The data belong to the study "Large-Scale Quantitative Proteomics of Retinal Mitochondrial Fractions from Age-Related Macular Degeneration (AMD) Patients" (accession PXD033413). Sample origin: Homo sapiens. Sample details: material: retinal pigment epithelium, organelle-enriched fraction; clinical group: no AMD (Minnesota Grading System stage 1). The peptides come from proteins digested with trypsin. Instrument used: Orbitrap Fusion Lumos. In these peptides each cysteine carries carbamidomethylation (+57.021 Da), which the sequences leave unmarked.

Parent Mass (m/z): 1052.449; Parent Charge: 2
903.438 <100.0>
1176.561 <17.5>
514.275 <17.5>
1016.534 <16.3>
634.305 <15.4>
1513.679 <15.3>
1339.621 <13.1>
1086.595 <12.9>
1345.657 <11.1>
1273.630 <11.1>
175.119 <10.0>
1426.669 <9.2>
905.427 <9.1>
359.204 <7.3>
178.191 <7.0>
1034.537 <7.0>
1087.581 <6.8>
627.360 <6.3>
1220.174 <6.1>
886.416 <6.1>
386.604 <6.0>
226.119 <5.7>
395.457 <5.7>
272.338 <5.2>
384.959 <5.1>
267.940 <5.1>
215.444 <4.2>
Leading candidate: TASDTDSSYCIPTAGMSPSR
Match confidence: 0.90
Modified residues: only the fixed ones
Explained intensity: 61%
Bond coverage: 9 of 19
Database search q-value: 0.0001
From protein: GRB2-associated-binding protein 1 (GAB1, Q13480)
Position in protein: 365-384
Taxon: Homo sapiens
Precursor neutral mass: 2102.883 Da
Residues the ladder does not order: T1-D6, P12-A14, G15-S17, P18-S19
Explained peaks: 175.119 y1, 359.204 y3, 634.305 y6, 903.438 y9, 1016.534 y10, 1176.561 y11, 1339.621 y12, 1426.669 y13, 1513.679 y14, 886.416 y9-NH3